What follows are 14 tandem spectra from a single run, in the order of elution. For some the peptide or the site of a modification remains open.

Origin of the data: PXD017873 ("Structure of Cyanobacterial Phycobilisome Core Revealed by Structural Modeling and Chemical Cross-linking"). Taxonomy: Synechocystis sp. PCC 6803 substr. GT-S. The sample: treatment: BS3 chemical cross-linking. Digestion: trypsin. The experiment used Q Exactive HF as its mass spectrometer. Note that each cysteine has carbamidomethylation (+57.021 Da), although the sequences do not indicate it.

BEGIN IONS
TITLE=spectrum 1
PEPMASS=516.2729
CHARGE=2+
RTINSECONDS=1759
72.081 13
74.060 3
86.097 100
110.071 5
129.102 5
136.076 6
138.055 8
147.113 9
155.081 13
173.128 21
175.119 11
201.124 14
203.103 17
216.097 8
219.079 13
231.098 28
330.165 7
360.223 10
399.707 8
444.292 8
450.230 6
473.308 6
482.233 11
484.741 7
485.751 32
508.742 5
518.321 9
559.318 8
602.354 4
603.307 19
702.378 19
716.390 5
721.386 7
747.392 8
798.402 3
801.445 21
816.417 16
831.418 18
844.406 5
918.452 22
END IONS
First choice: LSN(+0.98)NEINVK (prob. 95%)
Explained peaks: [(86.097, "imm L/I"), (918.452, "y8+"), (173.128, "a2+"), (831.418, "y7+"), (201.124, "b2+"), (72.081, "imm V"), (360.223, "y3+"), (147.113, "y1+"), (473.308, "y4+"), (716.390, "y6+"), (129.102, "y1-H2O+"), (602.354, "y5+")]

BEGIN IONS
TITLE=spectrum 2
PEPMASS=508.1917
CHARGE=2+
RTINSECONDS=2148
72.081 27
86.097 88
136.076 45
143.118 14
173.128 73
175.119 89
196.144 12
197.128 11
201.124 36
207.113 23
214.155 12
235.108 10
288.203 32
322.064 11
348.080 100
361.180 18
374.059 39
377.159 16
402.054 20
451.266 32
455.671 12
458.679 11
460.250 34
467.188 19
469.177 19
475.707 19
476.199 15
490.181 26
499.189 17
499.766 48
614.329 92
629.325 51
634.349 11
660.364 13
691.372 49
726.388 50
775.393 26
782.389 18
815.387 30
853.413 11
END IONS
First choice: DM(+15.99)DYYLR plus an aluminium ion in place of three protons (+23.958 Da), site not determined (prob. 90%)
Explained peaks: [(614.329, "y4+"), (175.119, "y1+"), (86.097, "imm L/I"), (136.076, "imm Y"), (374.059, "a3+"), (288.203, "y2+"), (451.266, "y3+"), (402.054, "b3+"), (499.189, "p-H2O++"), (377.159, "y5++")]

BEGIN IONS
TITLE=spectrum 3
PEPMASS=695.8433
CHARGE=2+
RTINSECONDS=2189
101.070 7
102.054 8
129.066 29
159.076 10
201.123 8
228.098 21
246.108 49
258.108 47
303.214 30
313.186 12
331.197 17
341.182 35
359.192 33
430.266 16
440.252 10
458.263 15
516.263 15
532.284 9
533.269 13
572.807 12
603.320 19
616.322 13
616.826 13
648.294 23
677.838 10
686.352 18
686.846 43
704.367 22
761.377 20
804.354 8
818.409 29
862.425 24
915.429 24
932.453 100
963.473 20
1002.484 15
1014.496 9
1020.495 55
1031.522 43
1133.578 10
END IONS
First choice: GAELGTTIDAESAR (prob. 99%)
Explained peaks: [(1020.495, "y10+"), (258.108, "b3+"), (129.066, "b2+"), (862.425, "y8+"), (648.294, "y6+"), (761.377, "y7+"), (963.473, "y9+"), (1002.484, "y10-H2O+"), (533.269, "y5+"), (1133.578, "y11+"), (102.054, "imm E"), (101.070, "a2+")]

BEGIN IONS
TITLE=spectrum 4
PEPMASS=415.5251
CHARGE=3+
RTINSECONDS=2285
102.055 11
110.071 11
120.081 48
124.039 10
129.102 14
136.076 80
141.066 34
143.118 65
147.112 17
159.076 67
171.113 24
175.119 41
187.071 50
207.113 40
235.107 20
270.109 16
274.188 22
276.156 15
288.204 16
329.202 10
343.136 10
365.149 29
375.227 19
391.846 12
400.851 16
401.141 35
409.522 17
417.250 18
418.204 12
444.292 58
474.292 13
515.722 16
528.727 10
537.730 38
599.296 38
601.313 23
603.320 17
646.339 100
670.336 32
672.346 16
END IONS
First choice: AVAMSSTDGLVR and a calcium ion in place of two protons (+37.947 Da), position not fixed by the fragments (prob. 40%)
Explained peaks: [(143.118, "a2+"), (444.292, "y4+"), (175.119, "y1+"), (537.730, "y10++"), (171.113, "b2+"), (274.188, "y2+"), (409.522, "p-H2O+++"), (391.846, "y11+++"), (528.727, "y10-H2O++")]

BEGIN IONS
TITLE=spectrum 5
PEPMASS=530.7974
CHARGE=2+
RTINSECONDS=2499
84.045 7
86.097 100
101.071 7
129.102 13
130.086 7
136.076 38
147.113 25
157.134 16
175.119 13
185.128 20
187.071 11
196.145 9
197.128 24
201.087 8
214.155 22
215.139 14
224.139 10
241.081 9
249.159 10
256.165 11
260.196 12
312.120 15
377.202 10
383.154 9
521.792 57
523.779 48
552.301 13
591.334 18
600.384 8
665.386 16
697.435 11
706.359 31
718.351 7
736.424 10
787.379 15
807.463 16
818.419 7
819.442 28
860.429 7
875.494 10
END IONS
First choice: QIIDTLTEK (prob. 99%)
Explained peaks: [(86.097, "imm L/I"), (521.792, "p-H2O++"), (706.359, "y6+"), (819.442, "y7+"), (147.113, "y1+"), (197.128, "internal TL-H2O"), (214.155, "a2+"), (591.334, "y5+"), (215.139, "internal TL"), (129.102, "y1-H2O+"), (224.139, "b2-H2O+"), (377.202, "y3+"), (101.071, "a1+"), (130.086, "y1-NH3+"), (84.045, "imm E-H2O")]

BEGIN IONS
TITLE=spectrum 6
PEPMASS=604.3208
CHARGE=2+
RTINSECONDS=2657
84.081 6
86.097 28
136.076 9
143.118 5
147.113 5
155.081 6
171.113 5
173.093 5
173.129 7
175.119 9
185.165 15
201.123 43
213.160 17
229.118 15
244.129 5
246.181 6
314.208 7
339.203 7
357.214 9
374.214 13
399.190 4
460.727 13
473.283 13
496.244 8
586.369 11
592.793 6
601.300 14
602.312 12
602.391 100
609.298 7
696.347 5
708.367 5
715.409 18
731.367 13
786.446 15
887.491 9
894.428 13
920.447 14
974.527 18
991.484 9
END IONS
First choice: SLLYSDVTRPG (prob. 75%)
Explained peaks: [(201.123, "b2+"), (86.097, "imm L/I"), (894.428, "y8+"), (731.367, "y7+"), (136.076, "imm Y"), (173.129, "a2+"), (314.208, "b3+"), (155.081, "y2-H2O+"), (173.093, "y2+")]

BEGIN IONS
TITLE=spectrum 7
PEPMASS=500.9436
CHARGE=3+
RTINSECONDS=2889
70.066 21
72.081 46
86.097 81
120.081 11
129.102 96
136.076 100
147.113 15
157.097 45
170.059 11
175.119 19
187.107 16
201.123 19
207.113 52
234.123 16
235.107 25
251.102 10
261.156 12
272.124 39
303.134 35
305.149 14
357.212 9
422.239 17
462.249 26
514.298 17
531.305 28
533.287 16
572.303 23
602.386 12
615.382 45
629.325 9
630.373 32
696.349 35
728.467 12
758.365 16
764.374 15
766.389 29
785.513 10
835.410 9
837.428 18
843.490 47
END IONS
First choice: RIFNVLGEPVDNK (prob. 90%)
Explained peaks: [(129.102, "y1-H2O+"), (86.097, "imm L/I"), (72.081, "imm V"), (630.373, "b5+"), (531.305, "b4+"), (572.303, "y5+"), (70.066, "imm P"), (758.365, "y7+"), (147.113, "y1+"), (261.156, "y2+"), (120.081, "imm F")]

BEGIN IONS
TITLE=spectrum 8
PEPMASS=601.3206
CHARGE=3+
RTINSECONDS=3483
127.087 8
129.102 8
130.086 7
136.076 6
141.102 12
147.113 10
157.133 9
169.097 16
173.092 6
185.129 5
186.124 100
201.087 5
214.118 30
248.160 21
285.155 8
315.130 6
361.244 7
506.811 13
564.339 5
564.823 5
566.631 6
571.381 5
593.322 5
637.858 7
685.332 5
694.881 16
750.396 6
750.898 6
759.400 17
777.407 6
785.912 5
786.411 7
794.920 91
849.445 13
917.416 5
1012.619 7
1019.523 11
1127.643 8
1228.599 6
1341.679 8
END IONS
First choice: NVAENFN(+0.98)GDRLPLLTK (prob. 99%)
Explained peaks: [(186.124, "a2+"), (794.920, "y14++"), (214.118, "b2+"), (248.160, "y2+"), (759.400, "y13++"), (694.881, "y12++"), (506.811, "y9++"), (147.113, "y1+"), (129.102, "y1-H2O+"), (1127.643, "y10+"), (285.155, "b3+"), (786.411, "y14-NH3++"), (361.244, "y3+"), (1012.619, "y9+"), (637.858, "y11++"), (130.086, "y1-NH3+"), (315.130, "internal AEN"), (750.898, "y13-H2O++ 13C"), (173.092, "internal AE-CO"), (750.396, "y13-H2O++"), (201.087, "internal AE"), (571.381, "y5+"), (785.912, "y14-H2O++")]

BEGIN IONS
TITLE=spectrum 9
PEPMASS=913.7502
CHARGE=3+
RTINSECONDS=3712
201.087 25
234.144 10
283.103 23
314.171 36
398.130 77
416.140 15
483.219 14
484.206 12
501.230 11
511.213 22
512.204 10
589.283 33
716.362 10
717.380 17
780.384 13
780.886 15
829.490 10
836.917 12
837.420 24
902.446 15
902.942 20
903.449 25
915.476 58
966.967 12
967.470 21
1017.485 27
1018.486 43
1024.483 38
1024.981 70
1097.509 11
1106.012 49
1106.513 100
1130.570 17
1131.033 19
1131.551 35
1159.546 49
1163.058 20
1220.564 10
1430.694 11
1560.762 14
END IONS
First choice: EGNDLYNEMIESNVIN(+0.98)ADKPEESK (prob. 55%) or EGNDLYNEMIESN(+0.98)VINADKPEESK (prob. 35%)
The fragments leave the site open.
Explained peaks (top candidate): [(1106.513, "y19++ 13C"), (398.130, "b4-H2O+"), (1024.981, "y18++ 13C"), (1106.012, "y19++"), (1018.486, "y9+"), (1024.483, "y18++"), (1131.551, "y10+"), (589.283, "y5+"), (903.449, "y8+"), (837.420, "y15++"), (283.103, "b3-H2O+"), (511.213, "b5-H2O+"), (967.470, "y17++"), (902.942, "y16++"), (717.380, "y6+"), (416.140, "b4+"), (780.886, "y14++"), (1560.762, "y14+"), (1097.509, "y19-NH3++"), (501.230, "y9-NH3++"), (234.144, "y2+"), (716.362, "y13++"), (512.204, "b5-NH3+")]

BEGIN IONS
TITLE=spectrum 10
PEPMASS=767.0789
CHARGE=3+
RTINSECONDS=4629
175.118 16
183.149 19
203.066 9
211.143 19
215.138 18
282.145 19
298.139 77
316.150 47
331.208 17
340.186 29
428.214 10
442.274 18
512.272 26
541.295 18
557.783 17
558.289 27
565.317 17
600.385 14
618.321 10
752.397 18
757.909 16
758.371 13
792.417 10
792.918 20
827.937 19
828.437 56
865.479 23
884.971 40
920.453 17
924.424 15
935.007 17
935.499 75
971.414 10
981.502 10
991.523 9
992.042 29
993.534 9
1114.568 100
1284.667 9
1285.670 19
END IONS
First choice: DSILTIAADLGIPTCQRPIDK selected as M+2 (prob. 90%)
Explained peaks: [(1114.568, "y9+"), (298.139, "b3-H2O+"), (828.437, "y15++ 13C"), (316.150, "b3+"), (558.289, "y9++ 13C"), (512.272, "b5-H2O+"), (792.918, "y14++ 13C"), (1285.670, "y11+ 13C"), (827.937, "y15++"), (935.007, "y17++"), (557.783, "y9++"), (792.417, "y14++"), (203.066, "b2+"), (1284.667, "y11+"), (991.523, "y18++")]

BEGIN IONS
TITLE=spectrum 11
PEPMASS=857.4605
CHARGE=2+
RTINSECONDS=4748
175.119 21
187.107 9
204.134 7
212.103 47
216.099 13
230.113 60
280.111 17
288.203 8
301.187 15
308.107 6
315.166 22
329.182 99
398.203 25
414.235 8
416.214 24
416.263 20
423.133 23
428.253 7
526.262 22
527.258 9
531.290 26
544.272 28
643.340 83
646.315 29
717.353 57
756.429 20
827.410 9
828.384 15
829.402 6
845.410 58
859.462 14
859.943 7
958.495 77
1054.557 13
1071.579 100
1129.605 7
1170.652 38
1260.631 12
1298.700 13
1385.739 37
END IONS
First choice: (+43.01)-SVVSQVILQADDQLR (prob. 90%)
Explained peaks: [(1071.579, "y9+"), (329.182, "b3+"), (643.340, "b6+"), (958.495, "y8+"), (230.113, "b2+"), (845.410, "y7+"), (717.353, "y6+"), (212.103, "b2-H2O+"), (1170.652, "y10+"), (1385.739, "y12+"), (646.315, "y5+"), (544.272, "b5+"), (531.290, "y4+"), (398.203, "b4-H2O+"), (416.214, "b4+"), (315.166, "internal VSQ"), (526.262, "b5-H2O+"), (175.119, "y1+"), (416.263, "y3+"), (756.429, "b7+"), (301.187, "a3+"), (828.384, "y7-NH3+"), (1298.700, "y11+"), (1054.557, "y9-NH3+"), (216.099, "internal SQ"), (187.107, "internal VS"), (288.203, "y2+"), (414.235, "internal VVSQ"), (428.253, "internal SQVI")]

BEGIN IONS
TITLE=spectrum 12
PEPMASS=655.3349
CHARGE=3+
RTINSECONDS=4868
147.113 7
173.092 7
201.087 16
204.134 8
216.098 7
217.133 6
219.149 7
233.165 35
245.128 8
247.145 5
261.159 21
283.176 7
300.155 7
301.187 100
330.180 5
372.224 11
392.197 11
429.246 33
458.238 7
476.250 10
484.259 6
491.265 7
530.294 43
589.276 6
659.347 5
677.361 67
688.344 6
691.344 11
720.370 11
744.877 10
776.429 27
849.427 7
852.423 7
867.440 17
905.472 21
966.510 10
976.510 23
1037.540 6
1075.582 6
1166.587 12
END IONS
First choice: FLSQPFFVAEVFTGAPGK + a sodium ion in place of a proton (+21.982 Da) (site open) (prob. 90%)
Explained peaks: [(301.187, "y3+"), (677.361, "y7+"), (530.294, "y6+"), (233.165, "a2+"), (429.246, "y5+"), (776.429, "y8+"), (261.159, "b2+"), (867.440, "b7+"), (720.370, "b6+"), (392.197, "internal PFF"), (372.224, "y4+"), (476.250, "b4+"), (966.510, "b8+"), (744.877, "y14++"), (204.134, "y2+"), (245.128, "internal PF"), (283.176, "y3-H2O+"), (852.423, "y16++"), (219.149, "internal FV-CO"), (491.265, "internal PFFV"), (849.427, "b7-H2O+"), (147.113, "y1+"), (458.238, "b4-H2O+"), (216.098, "internal SQ"), (1037.540, "b9+"), (217.133, "internal PF-CO"), (247.145, "internal FV"), (330.180, "b3-H2O+"), (659.347, "y7-H2O+")]

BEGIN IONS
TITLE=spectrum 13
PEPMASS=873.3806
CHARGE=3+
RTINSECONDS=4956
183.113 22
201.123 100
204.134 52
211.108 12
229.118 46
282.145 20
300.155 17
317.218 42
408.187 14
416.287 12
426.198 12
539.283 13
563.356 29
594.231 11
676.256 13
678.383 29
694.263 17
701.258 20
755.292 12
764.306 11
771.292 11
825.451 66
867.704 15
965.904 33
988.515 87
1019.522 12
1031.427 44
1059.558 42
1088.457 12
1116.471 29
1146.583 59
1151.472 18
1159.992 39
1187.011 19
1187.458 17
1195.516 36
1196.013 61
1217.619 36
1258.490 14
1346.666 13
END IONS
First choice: EVASGLMSSDDAAEASAYFDFVIGK with a calcium ion in place of two protons (+37.947 Da) (unlocalised) (prob. 90%)
Explained peaks: [(201.123, "a2+"), (988.515, "y8+"), (825.451, "y7+"), (1196.013, "y23++ 13C"), (1146.583, "y10+"), (204.134, "y2+"), (229.118, "b2+"), (1031.427, "y19++"), (317.218, "y3+"), (1059.558, "y9+"), (1159.992, "y22++"), (1195.516, "y23++"), (1217.619, "y11+"), (965.904, "y18++"), (678.383, "y6+"), (563.356, "y5+"), (1116.471, "y21++"), (282.145, "b3-H2O+"), (1151.472, "y22-NH3++"), (300.155, "b3+"), (867.704, "p-NH3+++"), (539.283, "b6-H2O+"), (1346.666, "y12+"), (426.198, "b5-H2O+"), (416.287, "y4+"), (211.108, "b2-H2O+")]

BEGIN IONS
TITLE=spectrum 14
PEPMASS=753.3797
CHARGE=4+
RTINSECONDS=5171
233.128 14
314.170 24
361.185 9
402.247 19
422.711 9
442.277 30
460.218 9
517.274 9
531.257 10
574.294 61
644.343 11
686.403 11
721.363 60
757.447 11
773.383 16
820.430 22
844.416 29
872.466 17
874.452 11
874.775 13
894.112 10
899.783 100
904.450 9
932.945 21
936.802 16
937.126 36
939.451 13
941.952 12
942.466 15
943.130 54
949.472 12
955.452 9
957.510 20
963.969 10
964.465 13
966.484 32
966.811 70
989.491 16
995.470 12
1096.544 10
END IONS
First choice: IAEPYAQALIGLAQQQNLTEVFGDNLR + a calcium ion in place of two protons (+37.947 Da) (site open) (prob. 40%)
Explained peaks: [(574.294, "b5+"), (721.363, "y6+"), (844.416, "b8+"), (314.170, "b3+"), (820.430, "y7+"), (957.510, "b9+"), (402.247, "y3+"), (773.383, "b7+"), (644.343, "internal PYAQAL"), (531.257, "internal PYAQA"), (517.274, "y4+"), (361.185, "y6++"), (460.218, "internal PYAQ")]